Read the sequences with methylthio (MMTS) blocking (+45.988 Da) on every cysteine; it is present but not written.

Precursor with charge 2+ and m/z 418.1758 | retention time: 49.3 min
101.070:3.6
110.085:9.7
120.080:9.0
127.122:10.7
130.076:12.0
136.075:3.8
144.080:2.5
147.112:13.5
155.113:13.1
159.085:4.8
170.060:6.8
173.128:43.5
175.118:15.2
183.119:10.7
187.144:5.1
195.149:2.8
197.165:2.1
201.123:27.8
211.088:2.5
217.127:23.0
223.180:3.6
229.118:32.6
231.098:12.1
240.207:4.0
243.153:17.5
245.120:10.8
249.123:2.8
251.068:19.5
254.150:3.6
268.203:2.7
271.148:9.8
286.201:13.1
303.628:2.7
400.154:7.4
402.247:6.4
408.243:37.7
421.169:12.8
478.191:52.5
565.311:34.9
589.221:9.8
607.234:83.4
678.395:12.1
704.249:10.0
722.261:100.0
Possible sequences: {"IDEGPCR": "99%"}
Theoretical neutral mass: 834.3364 Da; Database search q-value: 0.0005; Protein: Kunitz/Bovine pancreatic trypsin inhibitor domain protein (HPBE_LOCUS14920, A0A183G177); Position in protein: 103-109; Taxon: Heligmosomoides polygyrus; Neutral mass: 834.337 Da; Order not fixed by the main ion series: P5-C6
Annotation: y1 at 175.118 | a2 at 201.123 | b2 at 229.118 | y3 at 421.169 | y4 at 478.191 | y5-18 at 589.221 | y5 at 607.234 | y6-18 at 704.249 | y6 at 722.261

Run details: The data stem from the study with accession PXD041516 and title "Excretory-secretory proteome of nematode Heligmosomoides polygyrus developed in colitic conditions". The sample is from Heligmosomoides polygyrus bakeri. Sample conditions: material: excretory-secretory products; time: L4 stage (6 days post infection). The digesting enzyme was trypsin. Recorded on LTQ Orbitrap Elite.